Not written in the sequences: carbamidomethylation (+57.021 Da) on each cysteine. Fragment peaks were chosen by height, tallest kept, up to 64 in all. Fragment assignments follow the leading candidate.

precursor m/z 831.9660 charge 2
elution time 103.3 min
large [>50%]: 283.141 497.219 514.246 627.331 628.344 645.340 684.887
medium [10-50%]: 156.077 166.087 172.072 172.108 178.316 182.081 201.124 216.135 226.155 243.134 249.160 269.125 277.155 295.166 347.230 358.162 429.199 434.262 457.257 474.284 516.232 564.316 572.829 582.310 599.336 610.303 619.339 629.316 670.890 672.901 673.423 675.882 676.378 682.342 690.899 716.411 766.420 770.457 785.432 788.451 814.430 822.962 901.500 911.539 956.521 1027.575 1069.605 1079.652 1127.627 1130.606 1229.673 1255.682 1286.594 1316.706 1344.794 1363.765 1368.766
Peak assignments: [(347.23, "y3"), (434.26, "y4"), (1344.79, "y12"), (672.90, "y12++"), (172.07, "b2"), (770.46, "b7"), (901.50, "b8"), (1130.61, "b10"), (1229.67, "b11"), (1316.71, "b12"), (766.42, "b14++"), (201.12, "y2-H2O"), (822.96, "prec-H2O++")]
Candidate: GNFPKLIMTQVSKSL, 90%
Molecular formula: C75H127N19O21S; Calculated mass: 1661.9175 Da; Matched intensity: 14%; Backbone bonds with an ion: 8 of 14; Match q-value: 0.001; Source protein: Glypican-3 (GPC3, P51654); Observed mass: 1661.917 Da; Order not shown by the fragments: G1-N2, P4-I7, T9-Q10, K13-S14

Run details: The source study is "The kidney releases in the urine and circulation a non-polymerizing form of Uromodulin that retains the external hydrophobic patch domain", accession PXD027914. Source organism: Homo sapiens. Recorded for this sample: method: Orbitrap Fusion Lumos, chymotrypsin digest, EThcD. Proteins were subjected to digestion with chymotrypsin. The fragmentation method was HCD.